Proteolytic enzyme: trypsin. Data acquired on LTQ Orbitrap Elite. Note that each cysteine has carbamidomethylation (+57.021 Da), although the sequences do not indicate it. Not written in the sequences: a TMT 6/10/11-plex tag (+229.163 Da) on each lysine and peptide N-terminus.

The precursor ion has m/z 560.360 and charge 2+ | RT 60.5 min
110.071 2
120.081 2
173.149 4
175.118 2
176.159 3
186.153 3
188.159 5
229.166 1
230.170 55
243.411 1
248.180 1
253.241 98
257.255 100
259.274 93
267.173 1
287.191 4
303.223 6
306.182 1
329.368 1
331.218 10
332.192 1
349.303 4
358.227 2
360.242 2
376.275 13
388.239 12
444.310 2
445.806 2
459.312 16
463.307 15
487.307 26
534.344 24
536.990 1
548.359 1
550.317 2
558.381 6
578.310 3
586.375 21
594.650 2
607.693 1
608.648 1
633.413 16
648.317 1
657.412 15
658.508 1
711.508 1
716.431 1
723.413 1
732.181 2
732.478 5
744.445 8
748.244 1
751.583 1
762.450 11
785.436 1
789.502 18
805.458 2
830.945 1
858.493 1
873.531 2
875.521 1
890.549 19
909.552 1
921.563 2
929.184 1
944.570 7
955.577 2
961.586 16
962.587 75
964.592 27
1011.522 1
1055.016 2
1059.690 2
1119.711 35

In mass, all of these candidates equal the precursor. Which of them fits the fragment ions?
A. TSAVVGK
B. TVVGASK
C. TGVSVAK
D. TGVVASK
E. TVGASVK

D fits best.

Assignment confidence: almost certain
What each peak is: 376.275 = y1 +K; 463.307 = y2 +S; 534.344 = y3 +A; 633.413 = y4 +V; 732.478 = y5 +V; 789.502 = y6 +G; 331.218 = b1 +T; 388.239 = b2 +G; 487.307 = b3 +V; 586.375 = b4 +V; 657.412 = b5 +A; 744.445 = b6 +S; 358.227 = y5-NH3++; 303.223 = a1; 360.242 = a2; 459.312 = a3; 558.381 = a4; 1119.711 = precursor; 230.170 = whole tag